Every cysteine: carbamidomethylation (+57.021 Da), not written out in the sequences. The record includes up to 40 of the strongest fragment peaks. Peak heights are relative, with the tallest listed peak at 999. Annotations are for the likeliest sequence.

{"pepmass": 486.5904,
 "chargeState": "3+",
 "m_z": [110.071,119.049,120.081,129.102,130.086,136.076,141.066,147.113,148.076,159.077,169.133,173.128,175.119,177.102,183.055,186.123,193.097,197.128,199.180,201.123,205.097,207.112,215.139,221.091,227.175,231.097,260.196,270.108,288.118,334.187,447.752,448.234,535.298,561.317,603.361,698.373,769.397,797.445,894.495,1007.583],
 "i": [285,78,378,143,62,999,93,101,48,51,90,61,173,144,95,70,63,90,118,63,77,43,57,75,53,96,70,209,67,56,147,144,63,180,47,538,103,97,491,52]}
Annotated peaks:
immonium H	110.071
immonium Y	136.076
internal-GT-H2O	141.066
internal-GT	159.077
internal-PV-CO	169.133
y_1	175.119
a_2	193.097
internal-PV	197.128
internal-IL-CO	199.180
b_2	221.091
internal-IL	227.175
internal-TE	231.097
internal-GTE-H2O	270.108
internal-GTE	288.118
internal-PVH	334.187
y_7++	447.752
y_3	448.234
y_4	561.317
y_5	698.373
y_6	797.445
y_7	894.495
y_8	1007.583
Potential peptides:
1) YGTEIPVHILCR | high, 99%
Elemental formula: C65H104N18O18S
Monoisotopic mass: 1456.7497 Da
Precursor mass error: -0.2 ppm
Share of listed intensity explained: 71%
Neutral mass: 1456.749 Da
Stretches of unproven order: Y1-G2, T3-E4, L10-C11

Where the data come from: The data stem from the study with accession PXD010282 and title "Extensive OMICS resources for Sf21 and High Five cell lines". Species in the dataset: Spodoptera frugiperda and Trichoplusia ni. Conditions of this sample: strain: Sf21; material: cells; extract: tryptic peptides, high pH reversed-phase prefractionated; method: MaxQuant Andromeda peak list, HCD FTMS. Enzymatic digestion was performed using trypsin. The software merged each recognised isotope cluster into one peak at charge 1.